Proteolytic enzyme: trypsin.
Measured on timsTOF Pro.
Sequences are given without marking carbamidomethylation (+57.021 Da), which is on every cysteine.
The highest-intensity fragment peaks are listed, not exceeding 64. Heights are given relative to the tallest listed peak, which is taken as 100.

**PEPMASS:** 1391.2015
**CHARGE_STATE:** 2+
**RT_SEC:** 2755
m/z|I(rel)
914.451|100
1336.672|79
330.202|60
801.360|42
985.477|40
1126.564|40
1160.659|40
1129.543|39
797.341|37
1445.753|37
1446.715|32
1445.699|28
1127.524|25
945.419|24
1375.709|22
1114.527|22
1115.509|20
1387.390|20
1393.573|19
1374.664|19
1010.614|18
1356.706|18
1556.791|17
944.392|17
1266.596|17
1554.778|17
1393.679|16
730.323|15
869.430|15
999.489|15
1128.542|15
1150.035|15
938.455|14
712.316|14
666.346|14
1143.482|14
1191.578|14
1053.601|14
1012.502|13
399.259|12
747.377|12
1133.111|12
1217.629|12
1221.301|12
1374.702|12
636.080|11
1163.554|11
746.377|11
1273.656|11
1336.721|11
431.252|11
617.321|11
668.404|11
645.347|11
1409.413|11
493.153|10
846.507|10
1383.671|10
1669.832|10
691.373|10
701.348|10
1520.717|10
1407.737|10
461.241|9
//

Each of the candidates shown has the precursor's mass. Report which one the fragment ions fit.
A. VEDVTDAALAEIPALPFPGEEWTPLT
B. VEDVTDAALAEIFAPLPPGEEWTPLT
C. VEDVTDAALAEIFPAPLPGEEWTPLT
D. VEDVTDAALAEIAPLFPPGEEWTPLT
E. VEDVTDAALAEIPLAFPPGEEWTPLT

The answer is B, VEDVTDAALAEIFAPLPPGEEWTPLT. Matched ions (b and y): 10 for A, 15 for B, 12 for C, 11 for D and 11 for E.

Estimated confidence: secure
Ion assignments: 330.202: y3, 431.252: y4, 461.241: int(AEIF), 617.321: y5, 712.316: b7-H2O, 730.323: b7, 746.377: y6, 801.360: b8, 914.451: b9, 985.477: b10, 1114.527: b11, 1126.564: y10, 1336.672: y12, 1374.664: b13, 1407.737: y13, 1445.699: b14, 1554.778: y14